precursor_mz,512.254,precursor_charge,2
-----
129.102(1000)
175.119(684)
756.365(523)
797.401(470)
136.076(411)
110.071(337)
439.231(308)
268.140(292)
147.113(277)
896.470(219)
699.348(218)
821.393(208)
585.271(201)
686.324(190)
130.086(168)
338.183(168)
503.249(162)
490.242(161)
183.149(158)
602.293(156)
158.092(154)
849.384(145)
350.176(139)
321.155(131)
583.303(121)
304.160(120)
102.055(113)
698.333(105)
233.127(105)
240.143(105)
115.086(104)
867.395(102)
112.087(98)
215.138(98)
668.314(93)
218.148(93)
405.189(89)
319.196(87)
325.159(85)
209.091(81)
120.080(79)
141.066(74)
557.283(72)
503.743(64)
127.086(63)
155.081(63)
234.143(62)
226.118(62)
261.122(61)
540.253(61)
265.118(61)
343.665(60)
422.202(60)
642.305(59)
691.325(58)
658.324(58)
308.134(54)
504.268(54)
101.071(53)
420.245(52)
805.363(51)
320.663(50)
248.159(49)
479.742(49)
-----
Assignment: (pyro)-QRGPYTYR
Confidence in the match: 99%
Elemental formula: C46H66N14O13
Monoisotopic mass: 1022.4934 Da
Matched intensity: 53%
From protein: Platelet glycoprotein 4 (Cd36, Q08857)
Protein's organism: Mus musculus
Order not fixed by the main ion series: Q1-R2
Peak annotations: 175.119 (y1), 338.183 (y2), 439.231 (y3), 602.293 (y4), 699.348 (y5), 350.176 (y5^2+), 756.365 (y6), 268.140 (b2), 325.159 (b3), 585.271 (b5), 686.324 (b6), 343.665 (b6^2+), 849.384 (b7), 158.092 (y1-NH3), 321.155 (y2-NH3), 422.202 (y3-NH3), 308.134 (b3-NH3), 405.189 (b4-NH3), 668.314 (b6-H2O), 240.143 (a2), 557.283 (a5), 821.393 (a7), 503.249 (parent-H2O^2+), 503.743 (parent-NH3^2+), 127.086 (int. GP-CO), 155.081 (int. GP), 233.127 (int. PY-CO), 261.122 (int. PY), 265.118 (int. YT), 101.071 (imm. Q), 112.087 (imm. R-NH3), 136.076 (imm. Y)
Probably mixed in: KVVDYTTAK/2 at m/z 512.79, with 147.113 (y1), 218.148 (y2), 319.196 (y3), 420.245 (y4), 698.333 (y6), 797.401 (y7), 896.470 (y8)

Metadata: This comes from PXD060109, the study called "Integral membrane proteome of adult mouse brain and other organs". The sample was taken from Mus musculus. Sample conditions: genotype: wild type; material: lung; extract: integral membrane fraction (carbonate-extracted); time: adult. Proteolysis: trypsin.